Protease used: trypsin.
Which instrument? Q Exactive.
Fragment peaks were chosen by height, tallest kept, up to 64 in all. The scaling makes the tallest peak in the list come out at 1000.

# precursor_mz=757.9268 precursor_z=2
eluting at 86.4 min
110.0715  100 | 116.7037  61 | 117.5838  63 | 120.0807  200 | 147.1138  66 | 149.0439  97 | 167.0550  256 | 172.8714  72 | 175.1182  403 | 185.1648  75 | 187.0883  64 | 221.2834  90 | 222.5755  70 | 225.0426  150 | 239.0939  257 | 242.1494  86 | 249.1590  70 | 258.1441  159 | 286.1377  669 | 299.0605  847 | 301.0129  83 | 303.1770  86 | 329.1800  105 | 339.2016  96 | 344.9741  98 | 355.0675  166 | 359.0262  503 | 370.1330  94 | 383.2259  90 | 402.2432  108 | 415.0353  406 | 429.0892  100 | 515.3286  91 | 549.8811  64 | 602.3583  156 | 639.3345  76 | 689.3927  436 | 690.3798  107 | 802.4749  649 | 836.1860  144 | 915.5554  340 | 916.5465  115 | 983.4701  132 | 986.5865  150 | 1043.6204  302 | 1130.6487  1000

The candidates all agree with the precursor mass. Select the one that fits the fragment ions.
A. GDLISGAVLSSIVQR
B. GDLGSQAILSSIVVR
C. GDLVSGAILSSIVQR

C
b and y ions with a match: 8 for A, 2 for B and 12 for C.

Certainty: very high, 99%
Ions assigned: y11 (1130.6487), b3 (286.1377), y7 (802.4749), y6 (689.3927), y1 (175.1182), y8 (915.5554), y10 (1043.6204), a3 (258.1441), y5 (602.3583), y9 (986.5865), y3 (402.2432), int SGAI (329.1800), y4 (515.3286), y2 (303.1770), int GAI (242.1494)